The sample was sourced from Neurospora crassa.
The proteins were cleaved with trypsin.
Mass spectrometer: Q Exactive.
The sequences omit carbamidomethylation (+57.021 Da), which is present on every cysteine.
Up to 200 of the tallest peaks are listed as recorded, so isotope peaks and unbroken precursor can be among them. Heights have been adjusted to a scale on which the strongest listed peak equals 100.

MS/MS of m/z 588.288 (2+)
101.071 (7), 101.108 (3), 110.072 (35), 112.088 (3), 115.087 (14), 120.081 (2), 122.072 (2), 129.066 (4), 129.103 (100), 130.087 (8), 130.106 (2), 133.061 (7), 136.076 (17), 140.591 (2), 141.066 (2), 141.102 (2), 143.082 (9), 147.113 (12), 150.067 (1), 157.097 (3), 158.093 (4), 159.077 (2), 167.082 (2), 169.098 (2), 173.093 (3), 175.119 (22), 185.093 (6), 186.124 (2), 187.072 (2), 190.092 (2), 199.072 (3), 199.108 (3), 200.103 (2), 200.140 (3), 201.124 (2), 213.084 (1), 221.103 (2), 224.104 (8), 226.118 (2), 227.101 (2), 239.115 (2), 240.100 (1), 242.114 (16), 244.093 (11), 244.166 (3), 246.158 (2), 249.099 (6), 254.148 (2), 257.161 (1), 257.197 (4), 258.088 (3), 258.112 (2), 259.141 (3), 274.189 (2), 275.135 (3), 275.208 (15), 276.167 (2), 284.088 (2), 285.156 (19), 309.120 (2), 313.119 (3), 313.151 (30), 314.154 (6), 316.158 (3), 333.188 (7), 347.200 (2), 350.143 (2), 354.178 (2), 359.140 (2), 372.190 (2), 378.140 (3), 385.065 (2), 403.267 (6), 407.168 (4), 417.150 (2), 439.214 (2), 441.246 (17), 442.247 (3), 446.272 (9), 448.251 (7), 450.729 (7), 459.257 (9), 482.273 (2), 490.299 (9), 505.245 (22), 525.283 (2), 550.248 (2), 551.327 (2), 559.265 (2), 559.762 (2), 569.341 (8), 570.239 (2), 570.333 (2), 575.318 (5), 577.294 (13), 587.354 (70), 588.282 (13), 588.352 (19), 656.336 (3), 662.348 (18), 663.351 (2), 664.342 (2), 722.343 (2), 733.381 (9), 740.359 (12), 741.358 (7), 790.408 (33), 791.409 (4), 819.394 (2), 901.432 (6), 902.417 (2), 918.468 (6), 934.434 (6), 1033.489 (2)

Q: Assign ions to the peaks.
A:
101.071  Q immonium
112.088  R-NH3 immonium
115.087  a2
143.082  b2
158.093  y1-NH3
175.119  y1
240.100  b3-H2O
246.158  y2
258.112  b3
316.158  y3-NH3
333.188  y3
446.272  y4
450.729  y9-H2O++
575.318  y5
662.348  y6
663.351  y6 M+1
733.381  y7
790.408  y8
791.409  y8 M+1
901.432  y9-NH3
918.468  y9
1033.489  y10

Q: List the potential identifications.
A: AADQGASEISAR
Conf.: confident

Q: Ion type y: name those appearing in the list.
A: y1, y2, y3, y4, y5, y6, y7, y8, y9 and y10.